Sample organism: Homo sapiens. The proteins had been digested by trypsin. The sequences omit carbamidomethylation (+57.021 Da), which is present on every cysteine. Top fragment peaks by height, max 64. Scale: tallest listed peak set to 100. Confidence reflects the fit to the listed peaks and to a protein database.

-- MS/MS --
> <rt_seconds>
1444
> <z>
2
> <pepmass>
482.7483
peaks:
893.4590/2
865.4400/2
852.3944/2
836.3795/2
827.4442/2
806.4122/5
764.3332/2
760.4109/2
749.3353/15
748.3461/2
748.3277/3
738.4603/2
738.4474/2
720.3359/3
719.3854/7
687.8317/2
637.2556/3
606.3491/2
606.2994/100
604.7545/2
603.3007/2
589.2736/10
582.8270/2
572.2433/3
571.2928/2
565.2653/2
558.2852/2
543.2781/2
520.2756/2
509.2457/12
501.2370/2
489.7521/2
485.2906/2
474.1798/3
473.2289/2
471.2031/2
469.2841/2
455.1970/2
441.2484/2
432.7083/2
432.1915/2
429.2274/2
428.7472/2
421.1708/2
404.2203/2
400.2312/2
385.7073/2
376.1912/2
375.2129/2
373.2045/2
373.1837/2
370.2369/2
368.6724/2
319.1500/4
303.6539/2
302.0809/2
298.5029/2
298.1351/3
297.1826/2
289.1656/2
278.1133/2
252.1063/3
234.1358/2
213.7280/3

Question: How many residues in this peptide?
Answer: Length: 9 residues.

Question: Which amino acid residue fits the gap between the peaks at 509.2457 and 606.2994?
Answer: For a gap of 97.0537, the match is proline (P), with residue mass 97.0528.

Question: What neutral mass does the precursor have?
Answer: 963.482 Da, which is the difference m/z − 1.00728 multiplied by 2.

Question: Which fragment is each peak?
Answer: y(2) (289.17), y(4) (509.25), y(5) (606.30), y(5) 2+ (303.65), y(6) (719.39), y(7) (806.41), y(8) (893.46), y(5)-NH3 (589.27), internal YN (278.11), internal PGYN (432.19)

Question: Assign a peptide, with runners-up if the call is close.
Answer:
- ASSIPGYNR (99%)

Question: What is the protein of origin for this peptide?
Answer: Exportin-4 (XPO4, Q9C0E2), residues 592 to 600.